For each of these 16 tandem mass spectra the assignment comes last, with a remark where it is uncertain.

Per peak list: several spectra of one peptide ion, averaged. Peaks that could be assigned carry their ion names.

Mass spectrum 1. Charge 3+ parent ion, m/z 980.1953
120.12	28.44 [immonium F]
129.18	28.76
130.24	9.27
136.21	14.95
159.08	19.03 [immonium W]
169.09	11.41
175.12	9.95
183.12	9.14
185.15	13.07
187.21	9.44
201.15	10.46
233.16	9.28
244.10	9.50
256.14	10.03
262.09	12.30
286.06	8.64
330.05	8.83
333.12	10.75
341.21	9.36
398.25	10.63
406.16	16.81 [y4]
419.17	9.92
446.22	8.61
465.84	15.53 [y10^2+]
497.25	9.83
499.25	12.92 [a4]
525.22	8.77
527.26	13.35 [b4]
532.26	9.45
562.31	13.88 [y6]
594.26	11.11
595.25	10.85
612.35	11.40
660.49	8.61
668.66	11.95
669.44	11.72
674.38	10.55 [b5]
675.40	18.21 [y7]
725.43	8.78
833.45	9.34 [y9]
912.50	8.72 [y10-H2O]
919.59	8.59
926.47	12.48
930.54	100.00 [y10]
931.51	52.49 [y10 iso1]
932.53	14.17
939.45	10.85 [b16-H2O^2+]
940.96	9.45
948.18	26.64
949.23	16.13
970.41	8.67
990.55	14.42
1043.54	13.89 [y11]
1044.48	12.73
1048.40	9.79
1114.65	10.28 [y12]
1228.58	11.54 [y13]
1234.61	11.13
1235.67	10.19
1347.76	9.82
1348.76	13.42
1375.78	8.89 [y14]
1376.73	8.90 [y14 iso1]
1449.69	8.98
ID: KWVLFFQDTN(+0.98)GLLFNAIPSALGVSATK
ID confidence: uncertain, 60%
Next best: KWVLFFQDTNGLLFN(+0.98)AIPSALGVSATK, outside chance, 35%
Too few site-determining ions to place the modification firmly.

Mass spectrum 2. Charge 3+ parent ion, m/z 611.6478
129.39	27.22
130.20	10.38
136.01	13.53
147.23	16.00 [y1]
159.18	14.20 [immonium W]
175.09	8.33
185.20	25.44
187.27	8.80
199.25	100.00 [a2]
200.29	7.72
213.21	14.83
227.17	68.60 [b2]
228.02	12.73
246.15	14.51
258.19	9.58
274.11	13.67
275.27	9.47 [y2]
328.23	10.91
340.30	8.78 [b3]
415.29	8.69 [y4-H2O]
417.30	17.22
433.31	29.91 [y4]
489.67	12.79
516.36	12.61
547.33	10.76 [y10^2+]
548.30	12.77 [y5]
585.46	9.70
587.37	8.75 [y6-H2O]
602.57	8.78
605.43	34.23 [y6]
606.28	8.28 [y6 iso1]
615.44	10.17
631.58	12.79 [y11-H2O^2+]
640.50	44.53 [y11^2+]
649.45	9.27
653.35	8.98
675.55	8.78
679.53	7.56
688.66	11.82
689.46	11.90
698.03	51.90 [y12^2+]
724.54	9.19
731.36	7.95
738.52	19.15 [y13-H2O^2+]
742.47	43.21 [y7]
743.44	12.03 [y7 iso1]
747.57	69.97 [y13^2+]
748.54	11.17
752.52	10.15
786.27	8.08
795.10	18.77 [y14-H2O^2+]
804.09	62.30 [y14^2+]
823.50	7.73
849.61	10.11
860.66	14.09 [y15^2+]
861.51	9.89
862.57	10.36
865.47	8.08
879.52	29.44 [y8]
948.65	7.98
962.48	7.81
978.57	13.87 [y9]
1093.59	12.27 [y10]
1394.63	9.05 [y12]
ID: ILIVDWDVHHGN(+0.98)GTQK
ID confidence: secure, 99%

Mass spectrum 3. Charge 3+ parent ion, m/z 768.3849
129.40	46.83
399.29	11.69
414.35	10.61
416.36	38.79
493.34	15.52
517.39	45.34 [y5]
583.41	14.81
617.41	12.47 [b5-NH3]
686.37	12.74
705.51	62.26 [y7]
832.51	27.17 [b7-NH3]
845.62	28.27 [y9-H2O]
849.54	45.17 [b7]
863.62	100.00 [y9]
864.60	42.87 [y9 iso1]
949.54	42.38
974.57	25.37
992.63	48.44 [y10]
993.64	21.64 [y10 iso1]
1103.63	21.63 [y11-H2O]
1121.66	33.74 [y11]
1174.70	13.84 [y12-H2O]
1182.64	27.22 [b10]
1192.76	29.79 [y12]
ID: KVENYQSVYAEEGTTSGVITK
ID confidence: probable, 90%

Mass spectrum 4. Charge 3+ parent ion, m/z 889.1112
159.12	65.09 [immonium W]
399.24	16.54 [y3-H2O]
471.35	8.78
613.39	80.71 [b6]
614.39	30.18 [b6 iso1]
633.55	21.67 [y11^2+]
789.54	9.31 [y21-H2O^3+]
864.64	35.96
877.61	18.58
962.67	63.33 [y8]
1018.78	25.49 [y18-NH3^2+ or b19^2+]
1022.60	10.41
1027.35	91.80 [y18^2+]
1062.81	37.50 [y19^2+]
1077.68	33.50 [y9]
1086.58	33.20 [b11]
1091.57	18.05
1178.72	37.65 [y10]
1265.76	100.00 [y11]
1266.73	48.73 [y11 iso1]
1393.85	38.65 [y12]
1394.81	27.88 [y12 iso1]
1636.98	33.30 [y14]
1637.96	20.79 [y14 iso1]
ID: GHSM(+15.99)LAPFTAGWQSTDVHPLVIER
ID confidence: probable, 90%

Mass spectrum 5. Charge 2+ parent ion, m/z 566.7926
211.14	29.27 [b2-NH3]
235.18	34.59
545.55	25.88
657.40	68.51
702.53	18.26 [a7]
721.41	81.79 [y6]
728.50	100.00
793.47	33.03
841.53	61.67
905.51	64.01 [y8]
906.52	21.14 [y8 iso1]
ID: INLANM(+15.99)GDLR
ID confidence: uncertain, 60%
Next best: something else, uncertain, 40%

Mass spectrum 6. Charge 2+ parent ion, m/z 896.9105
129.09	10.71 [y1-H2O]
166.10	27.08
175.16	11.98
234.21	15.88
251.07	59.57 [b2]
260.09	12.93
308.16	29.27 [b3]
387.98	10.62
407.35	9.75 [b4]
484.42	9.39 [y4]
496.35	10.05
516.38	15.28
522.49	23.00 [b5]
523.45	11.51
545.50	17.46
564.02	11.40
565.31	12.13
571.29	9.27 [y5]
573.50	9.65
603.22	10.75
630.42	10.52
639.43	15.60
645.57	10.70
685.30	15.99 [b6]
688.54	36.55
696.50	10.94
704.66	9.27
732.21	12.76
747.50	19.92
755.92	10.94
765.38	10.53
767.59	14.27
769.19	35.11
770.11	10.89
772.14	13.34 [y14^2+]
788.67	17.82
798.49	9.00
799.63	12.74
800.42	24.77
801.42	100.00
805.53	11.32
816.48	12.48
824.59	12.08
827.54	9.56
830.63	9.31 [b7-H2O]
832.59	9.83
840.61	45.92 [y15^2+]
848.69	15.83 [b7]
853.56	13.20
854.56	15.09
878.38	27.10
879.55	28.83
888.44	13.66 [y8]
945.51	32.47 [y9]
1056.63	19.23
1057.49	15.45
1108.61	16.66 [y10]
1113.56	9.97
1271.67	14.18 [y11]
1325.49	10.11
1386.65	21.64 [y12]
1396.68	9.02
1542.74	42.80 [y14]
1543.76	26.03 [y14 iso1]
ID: IHGVDYYGTSESHEAK
ID confidence: secure, 99%

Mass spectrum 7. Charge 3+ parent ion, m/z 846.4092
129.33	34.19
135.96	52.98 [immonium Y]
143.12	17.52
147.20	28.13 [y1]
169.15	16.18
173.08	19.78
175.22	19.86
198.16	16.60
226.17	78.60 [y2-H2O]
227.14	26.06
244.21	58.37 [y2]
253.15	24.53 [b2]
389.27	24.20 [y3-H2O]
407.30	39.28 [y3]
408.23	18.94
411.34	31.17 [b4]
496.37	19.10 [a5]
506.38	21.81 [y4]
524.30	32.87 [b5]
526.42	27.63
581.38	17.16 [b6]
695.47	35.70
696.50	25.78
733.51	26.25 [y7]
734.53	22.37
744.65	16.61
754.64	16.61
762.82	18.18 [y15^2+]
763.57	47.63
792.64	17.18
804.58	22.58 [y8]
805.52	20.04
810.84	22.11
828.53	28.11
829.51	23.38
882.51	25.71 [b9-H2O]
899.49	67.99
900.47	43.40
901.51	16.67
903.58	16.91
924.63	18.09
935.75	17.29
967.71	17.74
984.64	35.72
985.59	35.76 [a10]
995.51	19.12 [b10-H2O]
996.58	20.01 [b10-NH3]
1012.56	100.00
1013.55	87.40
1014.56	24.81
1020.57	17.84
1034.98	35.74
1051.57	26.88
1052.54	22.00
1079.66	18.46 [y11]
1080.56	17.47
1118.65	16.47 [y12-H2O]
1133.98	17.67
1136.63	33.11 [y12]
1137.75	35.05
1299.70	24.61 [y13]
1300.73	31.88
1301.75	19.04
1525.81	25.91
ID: HDSAIGN(+0.98)FGIPQYGGSMAGAVVYPK
ID confidence: uncertain, 55%
Next best: HDSAIGNFGIPQ(+0.98)YGGSMAGAVVYPK, uncertain, 45%
Too few site-determining ions to place the modification firmly.

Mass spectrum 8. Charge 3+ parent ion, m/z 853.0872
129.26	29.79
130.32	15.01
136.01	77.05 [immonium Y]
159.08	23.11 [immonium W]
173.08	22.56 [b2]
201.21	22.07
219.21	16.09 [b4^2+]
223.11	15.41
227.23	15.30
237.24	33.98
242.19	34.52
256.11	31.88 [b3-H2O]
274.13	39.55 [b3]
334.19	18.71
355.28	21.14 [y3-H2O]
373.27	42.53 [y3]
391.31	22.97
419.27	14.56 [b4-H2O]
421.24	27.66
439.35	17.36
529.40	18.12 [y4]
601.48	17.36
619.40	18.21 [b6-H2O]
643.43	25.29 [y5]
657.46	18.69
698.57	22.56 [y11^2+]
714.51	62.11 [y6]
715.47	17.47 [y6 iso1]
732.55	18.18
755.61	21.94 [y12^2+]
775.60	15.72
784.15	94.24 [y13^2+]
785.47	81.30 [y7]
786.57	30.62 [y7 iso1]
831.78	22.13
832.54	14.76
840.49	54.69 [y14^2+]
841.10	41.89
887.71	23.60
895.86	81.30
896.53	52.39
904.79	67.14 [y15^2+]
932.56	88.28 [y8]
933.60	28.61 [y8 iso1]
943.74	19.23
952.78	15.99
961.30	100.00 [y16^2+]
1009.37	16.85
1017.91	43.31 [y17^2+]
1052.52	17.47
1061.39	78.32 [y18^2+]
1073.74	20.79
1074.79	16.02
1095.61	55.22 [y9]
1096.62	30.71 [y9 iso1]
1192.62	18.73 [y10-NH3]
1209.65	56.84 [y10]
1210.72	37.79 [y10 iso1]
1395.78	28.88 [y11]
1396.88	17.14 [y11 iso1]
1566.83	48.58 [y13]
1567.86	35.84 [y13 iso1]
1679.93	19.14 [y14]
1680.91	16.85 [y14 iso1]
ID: GDTYSLLQLGNWNYFAANRPEK
ID confidence: secure, 99%

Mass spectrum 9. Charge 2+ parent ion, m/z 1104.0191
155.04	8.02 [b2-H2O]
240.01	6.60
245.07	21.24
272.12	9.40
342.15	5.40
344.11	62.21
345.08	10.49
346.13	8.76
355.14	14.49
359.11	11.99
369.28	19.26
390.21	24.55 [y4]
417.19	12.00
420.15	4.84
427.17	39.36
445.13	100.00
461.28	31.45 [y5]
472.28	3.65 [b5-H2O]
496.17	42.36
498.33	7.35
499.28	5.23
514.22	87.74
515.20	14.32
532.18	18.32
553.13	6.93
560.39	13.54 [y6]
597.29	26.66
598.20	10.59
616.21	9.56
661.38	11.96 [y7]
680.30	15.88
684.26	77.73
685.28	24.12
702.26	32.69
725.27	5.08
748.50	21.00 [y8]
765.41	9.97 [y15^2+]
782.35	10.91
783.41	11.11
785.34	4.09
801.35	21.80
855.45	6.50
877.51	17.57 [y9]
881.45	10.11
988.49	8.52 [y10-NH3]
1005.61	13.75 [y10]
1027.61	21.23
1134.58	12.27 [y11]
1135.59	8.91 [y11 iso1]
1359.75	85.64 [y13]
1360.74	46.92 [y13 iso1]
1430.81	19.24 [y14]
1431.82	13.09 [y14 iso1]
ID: GDETSTSVAPQEQESTVAGSVK
ID confidence: secure, 99%

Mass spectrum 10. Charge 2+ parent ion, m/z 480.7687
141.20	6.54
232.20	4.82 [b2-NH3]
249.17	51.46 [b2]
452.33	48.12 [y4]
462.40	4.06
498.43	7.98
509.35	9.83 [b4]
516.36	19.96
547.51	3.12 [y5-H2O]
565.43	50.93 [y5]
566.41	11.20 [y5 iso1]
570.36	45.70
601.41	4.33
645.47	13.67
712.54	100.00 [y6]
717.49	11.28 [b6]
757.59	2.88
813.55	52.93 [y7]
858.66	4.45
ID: FTFLHAPK
ID confidence: secure, 99%

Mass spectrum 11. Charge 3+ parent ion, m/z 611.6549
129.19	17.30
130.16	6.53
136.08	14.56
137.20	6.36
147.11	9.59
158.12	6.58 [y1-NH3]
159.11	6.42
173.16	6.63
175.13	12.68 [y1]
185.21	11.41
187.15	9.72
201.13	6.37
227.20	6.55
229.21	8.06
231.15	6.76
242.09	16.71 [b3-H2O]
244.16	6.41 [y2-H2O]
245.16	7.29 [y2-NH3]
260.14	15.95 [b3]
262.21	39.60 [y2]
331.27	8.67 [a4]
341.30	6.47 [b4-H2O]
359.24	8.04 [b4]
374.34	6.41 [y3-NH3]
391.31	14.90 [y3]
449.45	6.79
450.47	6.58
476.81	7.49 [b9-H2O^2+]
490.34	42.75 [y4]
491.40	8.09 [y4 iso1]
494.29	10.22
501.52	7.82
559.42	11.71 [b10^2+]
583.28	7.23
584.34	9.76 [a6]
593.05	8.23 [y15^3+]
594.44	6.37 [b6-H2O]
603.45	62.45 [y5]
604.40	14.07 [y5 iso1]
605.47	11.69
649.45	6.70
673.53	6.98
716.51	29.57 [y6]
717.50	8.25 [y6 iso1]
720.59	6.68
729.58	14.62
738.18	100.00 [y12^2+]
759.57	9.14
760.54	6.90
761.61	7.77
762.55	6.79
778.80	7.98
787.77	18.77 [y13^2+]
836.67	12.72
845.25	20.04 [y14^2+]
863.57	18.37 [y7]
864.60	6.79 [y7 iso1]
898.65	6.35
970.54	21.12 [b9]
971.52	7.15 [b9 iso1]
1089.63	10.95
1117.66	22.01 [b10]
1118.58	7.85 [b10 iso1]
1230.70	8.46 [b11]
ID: GSDVPRETQFLLVESR
ID confidence: secure, 99%

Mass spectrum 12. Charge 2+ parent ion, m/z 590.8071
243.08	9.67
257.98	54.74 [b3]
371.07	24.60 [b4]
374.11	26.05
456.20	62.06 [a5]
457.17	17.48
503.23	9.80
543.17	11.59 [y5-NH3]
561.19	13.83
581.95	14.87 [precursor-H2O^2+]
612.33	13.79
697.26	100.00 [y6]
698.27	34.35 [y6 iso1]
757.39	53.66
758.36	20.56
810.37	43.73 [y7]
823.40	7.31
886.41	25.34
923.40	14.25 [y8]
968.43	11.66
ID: GAELLHQEGAR
ID confidence: probable, 90%

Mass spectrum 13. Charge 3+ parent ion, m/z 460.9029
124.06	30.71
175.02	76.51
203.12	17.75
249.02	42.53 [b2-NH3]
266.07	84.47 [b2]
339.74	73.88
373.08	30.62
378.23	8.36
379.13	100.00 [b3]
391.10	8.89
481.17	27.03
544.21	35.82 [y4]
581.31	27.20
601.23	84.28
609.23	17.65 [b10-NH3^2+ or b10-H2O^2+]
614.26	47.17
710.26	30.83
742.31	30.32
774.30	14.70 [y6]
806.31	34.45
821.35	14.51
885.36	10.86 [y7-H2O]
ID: HQIVETEHLM(+15.99)K
ID confidence: probable, 90%

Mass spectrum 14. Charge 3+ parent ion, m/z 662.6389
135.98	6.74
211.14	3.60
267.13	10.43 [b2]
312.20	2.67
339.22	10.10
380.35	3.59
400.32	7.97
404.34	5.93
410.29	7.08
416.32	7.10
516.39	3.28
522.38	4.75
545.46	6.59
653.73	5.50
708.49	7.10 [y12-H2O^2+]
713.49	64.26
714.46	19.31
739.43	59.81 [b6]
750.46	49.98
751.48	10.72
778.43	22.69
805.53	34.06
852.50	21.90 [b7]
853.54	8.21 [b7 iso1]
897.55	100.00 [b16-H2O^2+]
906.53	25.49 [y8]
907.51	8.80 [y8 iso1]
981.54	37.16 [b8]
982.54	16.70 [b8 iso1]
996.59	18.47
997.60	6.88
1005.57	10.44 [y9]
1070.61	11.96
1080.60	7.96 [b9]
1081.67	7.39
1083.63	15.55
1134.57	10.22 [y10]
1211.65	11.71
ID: HETGQWIEVEPEAM(+15.99)SAR
ID confidence: probable, 90%

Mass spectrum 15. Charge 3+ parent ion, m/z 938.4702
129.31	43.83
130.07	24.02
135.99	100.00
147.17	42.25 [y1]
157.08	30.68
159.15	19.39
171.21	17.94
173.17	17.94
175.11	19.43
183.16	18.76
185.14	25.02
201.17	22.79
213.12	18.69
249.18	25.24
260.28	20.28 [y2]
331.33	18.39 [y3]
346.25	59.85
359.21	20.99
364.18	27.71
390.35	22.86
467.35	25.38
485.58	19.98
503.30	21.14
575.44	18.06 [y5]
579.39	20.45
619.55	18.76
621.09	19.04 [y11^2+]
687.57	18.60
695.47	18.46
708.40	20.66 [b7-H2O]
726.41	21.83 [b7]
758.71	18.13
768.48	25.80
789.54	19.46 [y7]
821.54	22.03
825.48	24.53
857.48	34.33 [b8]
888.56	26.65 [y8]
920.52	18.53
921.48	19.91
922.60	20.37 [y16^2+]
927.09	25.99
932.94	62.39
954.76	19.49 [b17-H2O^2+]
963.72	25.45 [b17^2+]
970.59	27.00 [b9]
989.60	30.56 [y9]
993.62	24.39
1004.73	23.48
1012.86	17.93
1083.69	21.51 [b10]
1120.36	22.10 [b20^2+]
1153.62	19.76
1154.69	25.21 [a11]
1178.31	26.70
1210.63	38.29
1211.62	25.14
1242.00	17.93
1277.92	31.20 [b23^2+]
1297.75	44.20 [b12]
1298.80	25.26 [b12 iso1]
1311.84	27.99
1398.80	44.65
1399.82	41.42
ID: GRLNPGMMLLVDFENHTVVDDEALK
ID confidence: secure, 99%

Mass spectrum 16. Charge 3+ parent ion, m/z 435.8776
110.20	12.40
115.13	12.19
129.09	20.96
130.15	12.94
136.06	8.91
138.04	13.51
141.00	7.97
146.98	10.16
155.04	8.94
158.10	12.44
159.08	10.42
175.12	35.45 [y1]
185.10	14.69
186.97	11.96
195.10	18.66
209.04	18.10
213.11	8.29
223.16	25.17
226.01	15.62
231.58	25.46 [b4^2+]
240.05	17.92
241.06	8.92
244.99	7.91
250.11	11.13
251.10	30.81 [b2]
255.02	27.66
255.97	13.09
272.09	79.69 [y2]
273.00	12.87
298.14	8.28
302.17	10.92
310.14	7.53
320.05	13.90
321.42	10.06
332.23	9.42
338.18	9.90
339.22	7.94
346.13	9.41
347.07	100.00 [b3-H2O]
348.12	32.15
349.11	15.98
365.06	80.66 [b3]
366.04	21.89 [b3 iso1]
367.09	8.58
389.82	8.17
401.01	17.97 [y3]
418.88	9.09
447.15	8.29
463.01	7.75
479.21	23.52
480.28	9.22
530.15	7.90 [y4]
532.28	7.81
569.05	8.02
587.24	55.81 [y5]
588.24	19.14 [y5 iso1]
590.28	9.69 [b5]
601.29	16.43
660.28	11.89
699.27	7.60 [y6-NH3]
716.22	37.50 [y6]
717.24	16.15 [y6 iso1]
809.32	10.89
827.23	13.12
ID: HINPQEGEEPR
ID confidence: secure, 99%

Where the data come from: Sampled organism(s): Zea mays. The fragments were produced by HCD. Low-resolution MS/MS; allow 0.5 m/z on fragment masses.